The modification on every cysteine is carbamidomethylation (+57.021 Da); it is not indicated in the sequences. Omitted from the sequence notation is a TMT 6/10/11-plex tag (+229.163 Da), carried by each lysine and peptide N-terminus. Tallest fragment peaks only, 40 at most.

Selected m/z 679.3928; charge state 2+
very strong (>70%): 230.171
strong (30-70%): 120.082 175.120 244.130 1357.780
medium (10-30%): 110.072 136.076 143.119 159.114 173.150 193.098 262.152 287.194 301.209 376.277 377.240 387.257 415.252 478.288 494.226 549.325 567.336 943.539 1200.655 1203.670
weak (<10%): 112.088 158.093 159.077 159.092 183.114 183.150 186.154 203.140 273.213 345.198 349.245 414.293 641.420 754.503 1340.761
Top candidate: GQPISFPLNR
Posterior probability: 0.90
Could also be: n/a
Chemical formula: C59[13C]4H101N16[15N]O16 | Cleavages seen: 3 of 9 | From protein: Peptidyl-prolyl cis-trans isomerase (H16_B2178, Q0JZ64) | Residues: 81-90 | Species: Cupriavidus necator | Precursor neutral mass: 1356.771 Da | Order not fixed by the main ion series: P3-N9
Marked peaks:
- 230.171: intact tag
- 1357.780: precursor
- 120.082: F immonium
- 175.120: y1
- 415.252: b2
- 943.539: y8
- 387.257: a2
- 287.194: b1
- 112.088: R-NH3 immonium
- 158.093: y1-NH3

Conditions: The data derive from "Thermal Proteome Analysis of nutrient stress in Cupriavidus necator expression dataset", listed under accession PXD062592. Sample: Cupriavidus necator H16. Proteins were cut into peptides with trypsin. Data acquired on Q Exactive. The peak lists were processed by MaxQuant, which moves fragments of known charge to their 1+ m/z.